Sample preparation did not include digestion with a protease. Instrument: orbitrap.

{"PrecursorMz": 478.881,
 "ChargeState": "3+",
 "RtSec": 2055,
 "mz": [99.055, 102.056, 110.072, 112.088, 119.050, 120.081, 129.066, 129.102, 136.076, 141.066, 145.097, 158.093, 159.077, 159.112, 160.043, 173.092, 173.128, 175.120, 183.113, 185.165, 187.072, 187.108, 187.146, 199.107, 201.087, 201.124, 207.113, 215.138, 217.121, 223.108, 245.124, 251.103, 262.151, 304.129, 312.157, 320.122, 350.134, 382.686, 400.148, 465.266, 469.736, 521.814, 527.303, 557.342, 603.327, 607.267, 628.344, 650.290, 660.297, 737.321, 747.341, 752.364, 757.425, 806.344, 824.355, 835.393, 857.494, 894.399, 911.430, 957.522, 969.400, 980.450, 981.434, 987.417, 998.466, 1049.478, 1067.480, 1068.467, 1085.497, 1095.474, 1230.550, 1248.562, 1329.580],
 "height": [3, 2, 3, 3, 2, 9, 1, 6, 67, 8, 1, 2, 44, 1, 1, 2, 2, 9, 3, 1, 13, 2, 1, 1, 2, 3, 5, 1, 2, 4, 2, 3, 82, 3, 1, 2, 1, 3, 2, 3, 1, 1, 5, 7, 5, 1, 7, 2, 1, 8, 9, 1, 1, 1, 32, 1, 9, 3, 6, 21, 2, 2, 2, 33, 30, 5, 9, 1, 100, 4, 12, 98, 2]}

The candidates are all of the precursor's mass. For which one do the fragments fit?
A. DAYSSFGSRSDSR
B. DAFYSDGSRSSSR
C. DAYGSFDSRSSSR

Select A (DAYSSFGSRSDSR).

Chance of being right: 99%
Identified fragments: 175.120 y1, 262.151 y2, 382.686 y7++, 911.430 y8, 998.466 y9, 1085.497 y10, 1248.562 y11, 660.297 y12++, 187.072 b2, 350.134 b3, 158.093 y1-NH3, 245.124 y2-NH3, 747.341 y7-NH3, 894.399 y8-NH3, 980.450 y9-H2O, 981.434 y9-NH3, 1067.480 y10-H2O, 1068.467 y10-NH3, 1230.550 y11-H2O, 159.077 a2, 223.108 internal YS-CO, 251.103 internal YS, 112.088 Imm-R-NH3, 120.081 Imm-F, 136.076 Imm-Y